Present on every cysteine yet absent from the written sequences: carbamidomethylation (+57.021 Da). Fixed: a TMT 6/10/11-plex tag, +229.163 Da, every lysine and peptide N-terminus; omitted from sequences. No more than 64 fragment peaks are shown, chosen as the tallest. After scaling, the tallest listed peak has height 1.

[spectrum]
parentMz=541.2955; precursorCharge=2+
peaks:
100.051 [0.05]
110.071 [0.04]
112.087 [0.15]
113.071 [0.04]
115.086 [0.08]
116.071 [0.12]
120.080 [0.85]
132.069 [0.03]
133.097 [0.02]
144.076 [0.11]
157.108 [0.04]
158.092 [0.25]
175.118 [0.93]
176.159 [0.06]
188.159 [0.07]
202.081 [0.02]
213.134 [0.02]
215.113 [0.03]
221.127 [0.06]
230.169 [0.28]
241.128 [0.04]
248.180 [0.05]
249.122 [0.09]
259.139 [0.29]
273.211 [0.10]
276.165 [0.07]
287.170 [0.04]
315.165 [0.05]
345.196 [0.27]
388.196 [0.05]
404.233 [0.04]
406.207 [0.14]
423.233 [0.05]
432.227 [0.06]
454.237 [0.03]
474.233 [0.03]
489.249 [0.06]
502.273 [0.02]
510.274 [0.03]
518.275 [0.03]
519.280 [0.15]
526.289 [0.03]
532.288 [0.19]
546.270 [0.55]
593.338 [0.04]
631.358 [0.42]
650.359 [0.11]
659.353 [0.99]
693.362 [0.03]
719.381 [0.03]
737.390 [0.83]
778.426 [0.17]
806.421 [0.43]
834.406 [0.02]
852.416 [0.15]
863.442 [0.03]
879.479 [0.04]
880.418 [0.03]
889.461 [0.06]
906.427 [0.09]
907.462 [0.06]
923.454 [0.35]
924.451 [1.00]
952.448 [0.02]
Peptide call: DSGGLFTR [confident, 99%]
Modified residues: only the fixed ones; Calculated monoisotopic mass: 1080.5767 Da; Error: -0.2 ppm; Intensity explained: 72%; Species: Nematostella vectensis; Observed mass: 1080.576 Da; Order not shown by the fragments: none
Annotation:
y1 175.118
y2 276.165
y3 423.233
y5 593.338
y6 650.359
y7 737.390
b1 345.196
b2 432.227
b3 489.249
b4 546.270
b5 659.353
b6 806.421
b7 907.462
y1-H2O 157.108
y1-NH3 158.092
y2-NH3 259.139
y3-NH3 406.207
y7-H2O 719.381
b7-H2O 889.461
a2 404.233
a4 518.275
a5 631.358
a6 778.426
a7 879.479
precursor-H2O++ 532.288
int. SGG 202.081
int. FT-CO 221.127
int. FT 249.122
int. SGGL 315.165
imm. R-NH3 112.087
imm. F 120.080
whole tag 230.169

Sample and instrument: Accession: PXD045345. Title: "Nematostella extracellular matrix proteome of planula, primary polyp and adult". Organism(s): Nematostella vectensis. Experimental condition: material: decellularized mesoglea (extracellular matrix). The proteins had been digested by trypsin. The instrument in this experiment was Q Exactive.